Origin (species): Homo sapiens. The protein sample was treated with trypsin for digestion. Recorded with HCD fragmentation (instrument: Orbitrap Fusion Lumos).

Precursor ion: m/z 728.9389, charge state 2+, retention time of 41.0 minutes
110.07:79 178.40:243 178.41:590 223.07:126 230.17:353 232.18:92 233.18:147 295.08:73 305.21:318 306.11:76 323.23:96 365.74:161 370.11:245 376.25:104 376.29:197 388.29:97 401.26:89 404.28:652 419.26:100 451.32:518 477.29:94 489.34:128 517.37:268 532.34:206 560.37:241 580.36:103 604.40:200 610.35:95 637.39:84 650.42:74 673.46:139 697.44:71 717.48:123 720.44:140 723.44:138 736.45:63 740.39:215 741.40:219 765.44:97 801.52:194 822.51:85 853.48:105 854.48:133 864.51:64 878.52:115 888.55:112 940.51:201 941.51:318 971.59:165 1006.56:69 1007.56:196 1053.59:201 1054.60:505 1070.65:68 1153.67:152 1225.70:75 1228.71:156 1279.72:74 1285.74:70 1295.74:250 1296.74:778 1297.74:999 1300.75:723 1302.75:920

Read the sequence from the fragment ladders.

The precursor's neutral mass is 1455.863 Da, given m/z 728.9389 and charge 2+.

With water plus a proton (19.018) as the starting point, the y ladder from the C-terminus reads:
y1 451.32: +432.30 = K(+304.21)
y2 580.36: +129.04 = E
y3 740.39: +160.03 = C(+57.02)
y4 853.48: +113.09 = L/I
y5 940.51: +87.03 = S
y6 1053.59: +113.08 = L/I
From the final y ion to the full peptide (MH+): 403.28 = V with the terminal +304.21

Reading from the N-terminal end, the b series starts at a proton (1.007):
b1 404.28: +403.27 = V with the terminal +304.21
b2 517.37: +113.09 = L/I
b3 604.40: +87.03 = S
b4 717.48: +113.08 = L/I
b6 1006.56: +289.08 = a gap that may be C(+57.02) + E (this step gives no order)
Interval from the last b ion to the full peptide (MH+ less H2O): 432.30 = K(+304.21)

(tmtpro)-VLSLC(cam)EK(tmtpro), calculated mass 1455.862 Da, is the peptide that was matched. The steps do not tell L from I, so the letters chosen there are not shown by the ladders.

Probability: 0.99
Ions assigned: intact tag 305.21; a1 376.29; b1 404.28; y1 451.32; b2 517.37; y2 580.36; b3 604.40; b4 717.48; y3 740.39; y4 853.48; y5 940.51; b6 1006.56; y6 1053.59